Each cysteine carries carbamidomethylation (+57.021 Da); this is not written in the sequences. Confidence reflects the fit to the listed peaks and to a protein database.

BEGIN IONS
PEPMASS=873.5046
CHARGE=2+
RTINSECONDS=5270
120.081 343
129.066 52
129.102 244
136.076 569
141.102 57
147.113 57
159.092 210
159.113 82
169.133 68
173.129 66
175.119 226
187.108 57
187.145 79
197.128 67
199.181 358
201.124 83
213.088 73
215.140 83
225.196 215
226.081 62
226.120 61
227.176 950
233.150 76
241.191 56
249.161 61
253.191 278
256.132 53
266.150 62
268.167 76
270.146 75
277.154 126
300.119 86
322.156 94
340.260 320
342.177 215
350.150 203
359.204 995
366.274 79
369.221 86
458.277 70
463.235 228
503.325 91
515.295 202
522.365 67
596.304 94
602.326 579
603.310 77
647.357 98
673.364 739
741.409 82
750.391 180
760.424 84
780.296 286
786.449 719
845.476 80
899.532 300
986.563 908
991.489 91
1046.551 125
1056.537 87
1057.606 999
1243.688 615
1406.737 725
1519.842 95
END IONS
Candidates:
1) LLIYK(+70.04)ASTLASGVPSR [90%]
PTMs: butyrylation on K5
Elemental formula: C80H136N20O23
Theoretical neutral mass: 1745.0087 Da
Error: -8.1 ppm
Order not shown by the fragments: K5-T8, P14-S15
Peak labels: 359.204 = y3; 227.176 = b2; 673.364 = y7; 786.449 = y8; 1243.688 = y12; 602.326 = y6; 136.076 = Y immonium; 199.181 = a2; 340.260 = b3; 175.119 = y1; 342.177 = y3-NH3; 515.295 = y5; 277.154 = internal-IY; 1519.842 = y14; 503.325 = b4; 760.424 = y14²⁺; 215.140 = internal-TL; 187.145 = internal-TL-CO; 458.277 = y4; 169.133 = internal-VP-CO; 197.128 = internal-VP; 249.161 = internal-IY-CO

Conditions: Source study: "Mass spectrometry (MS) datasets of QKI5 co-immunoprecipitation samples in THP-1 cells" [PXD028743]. Source species: Homo sapiens. Recorded for this sample: strain: THP-1; material: nuclear lysate; treatment: anti-QKI5 immunoprecipitation. Peptides were generated by digestion with trypsin. MS2 spectra: HCD, acquired on Q Exactive.